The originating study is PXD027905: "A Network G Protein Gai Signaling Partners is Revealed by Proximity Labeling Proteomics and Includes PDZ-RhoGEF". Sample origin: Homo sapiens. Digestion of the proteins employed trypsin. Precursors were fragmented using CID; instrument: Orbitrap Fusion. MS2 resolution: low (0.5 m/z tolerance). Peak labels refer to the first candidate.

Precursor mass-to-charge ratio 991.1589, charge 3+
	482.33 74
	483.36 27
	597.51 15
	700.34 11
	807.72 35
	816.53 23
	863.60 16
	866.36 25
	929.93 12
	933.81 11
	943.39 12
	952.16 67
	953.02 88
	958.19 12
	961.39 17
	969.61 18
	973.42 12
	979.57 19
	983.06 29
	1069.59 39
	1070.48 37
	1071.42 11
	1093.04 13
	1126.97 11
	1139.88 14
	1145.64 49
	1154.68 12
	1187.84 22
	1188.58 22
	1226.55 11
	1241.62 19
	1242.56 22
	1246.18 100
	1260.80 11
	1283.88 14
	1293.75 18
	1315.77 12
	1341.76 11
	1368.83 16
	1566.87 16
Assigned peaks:
y4: 482.33
y9: 1069.59
y11 +GD: 1241.62
b7: 961.39
b12^2: 816.53
b13^2 +V: 866.36
b15^2 +GD: 952.16
b9-18: 1242.56
b22-18^2: 1341.76
y5 or b4-18: 597.51
y4 13C: 483.36
Match: (+229.16)-SVQAAC(+57.02)DWLFSHVGDPFLDDPLPR, fairly high, 90%
Precursor mass error: +0.4 ppm | From protein: Ubiquitin-associated and SH3 domain-containing protein B (UBASH3B, Q8TF42) | Position in protein: 65-88 | Taxon: Homo sapiens | Observed mass: 2970.455 Da